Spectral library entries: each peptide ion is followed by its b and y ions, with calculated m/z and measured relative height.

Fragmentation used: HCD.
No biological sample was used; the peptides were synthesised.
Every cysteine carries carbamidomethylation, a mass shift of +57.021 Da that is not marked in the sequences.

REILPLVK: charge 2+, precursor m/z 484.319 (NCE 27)
147.113	500	y1
246.181	333	y2
305.190	333	b5^2
456.318	83	y4
512.319	333	b4
722.456	999	b6
821.524	749	b7

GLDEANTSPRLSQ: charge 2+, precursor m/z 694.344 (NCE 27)
147.076	140	y1
171.113	280	b2
234.108	110	y2
286.140	490	b3
347.193	20	y3
415.182	220	b4
486.219	240	b5
503.294	60	y4
521.252	20	b10^2
551.778	20	y10^2
577.794	20	b11^2
600.346	999	y5
609.291	30	y11^2
621.310	30	b12^2
687.378	899	y6
701.310	120	b7
788.426	629	y7
902.469	909	y8
973.506	539	y9
1041.496	30	b10
1102.549	140	y10
1154.580	60	b11
1217.576	160	y11
1241.612	60	b12

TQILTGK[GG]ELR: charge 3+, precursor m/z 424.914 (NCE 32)
175.119	320	y1
230.114	949	b2
288.203	480	y2
330.195	220	y4^2
343.198	260	b3
358.706	100	y5^2
409.230	200	y6^2
417.246	619	y3
456.282	60	b4
465.772	90	y7^2
549.811	40	b9^2
659.383	320	y4
716.405	609	y5
817.453	999	y6
930.537	300	y7

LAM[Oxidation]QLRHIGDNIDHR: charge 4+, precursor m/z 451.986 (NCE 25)
156.593	71	y2^2
175.119	57	y1
185.128	128	b2
214.106	29	y3^2
270.648	29	y4^2
312.178	628	y2
327.670	57	y5^2
365.207	14	b6^2
384.538	29	b10^3
411.546	29	y10^3
413.694	57	y7^2
422.552	43	b11^3
427.205	342	y3
433.737	86	b7^2
449.241	29	y11^3
470.236	86	y8^2
490.279	43	b8^2
491.927	71	y12^3
498.589	29	b13^3
538.765	43	y9^2
540.289	29	y4
540.939	614	y13^3
564.618	999	y14^3
576.303	114	b10^2
616.816	14	y10^2
633.325	685	b11^2
654.332	43	y5
673.358	29	y11^2
689.867	43	b12^2
729.408	14	b6
737.387	43	y12^2
747.380	29	b13^2
826.380	71	y7
866.466	29	b7

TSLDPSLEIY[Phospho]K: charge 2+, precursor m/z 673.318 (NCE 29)
147.113	50	y1
189.087	260	b2
302.171	40	b3
390.142	120	y2
417.198	220	b4
465.223	400	y7^2
503.227	90	y3
522.736	40	y8^2
579.278	20	y9^2
632.269	60	y4
745.353	50	y5
832.385	100	y6
929.438	999	y7
1044.465	330	y8
1157.549	140	y9
1244.581	20	y10

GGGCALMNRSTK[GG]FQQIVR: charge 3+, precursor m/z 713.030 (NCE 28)
115.050	30	b2
172.072	30	b3
175.119	80	y1
274.187	20	y2
332.102	80	b4
387.271	30	y3
403.139	110	b5
459.208	10	b9^2
515.330	70	y4
516.224	80	b6
516.801	20	y7^2
643.389	110	y5
647.264	10	b7
674.316	40	b12^2
688.891	80	y10^2
745.913	340	y11^2
747.851	20	b13^2
790.457	170	y6
811.433	999	y12^2
867.975	939	y13^2
903.494	919	y14^2
983.509	110	y15^2
1012.020	80	y16^2
1032.595	40	y7
1105.488	30	b11
1220.675	30	y9

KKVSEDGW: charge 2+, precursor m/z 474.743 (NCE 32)
205.097	999	y1
257.197	200	b2
262.119	739	y2
356.266	260	b3
377.146	80	y3
443.298	60	b4
572.340	150	b5
593.220	40	y5
687.367	260	b6
744.389	579	b7
820.384	180	y7

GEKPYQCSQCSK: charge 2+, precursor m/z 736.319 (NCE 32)
147.113	190	y1
234.145	230	y2
315.166	509	b3
394.175	280	y3
522.234	70	y4
575.282	100	b5
579.239	320	y9^2
609.266	220	y5
703.341	160	b6
769.297	380	y6
863.372	70	b7
897.355	220	y7
950.404	60	b8
1060.419	170	y8
1078.462	160	b9
1157.471	999	y9
1238.493	100	b10
1325.525	90	b11

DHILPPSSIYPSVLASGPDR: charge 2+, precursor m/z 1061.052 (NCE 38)
175.119	60	y1
253.093	999	b2
366.177	769	b3
444.220	20	y4
479.261	70	b4
531.252	20	y5
602.289	30	y6
715.373	30	y7
814.442	20	y8
821.925	90	y16^2
998.527	150	y10
1161.590	80	y11
1274.674	20	y12
1361.706	20	y13
1448.738	20	y14
1545.791	30	y15
1642.844	150	y16

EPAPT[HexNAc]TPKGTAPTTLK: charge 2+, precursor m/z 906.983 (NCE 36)
147.113	320	y1
227.103	100	b2
260.197	210	y2
298.140	80	b3
361.245	150	y3
462.292	20	y4
507.303	90	y10^2
557.827	80	y11^2
559.345	440	y5
630.382	150	y6
731.430	30	y7
788.451	350	y8
916.546	100	y9
1013.599	999	y10
1114.647	210	y11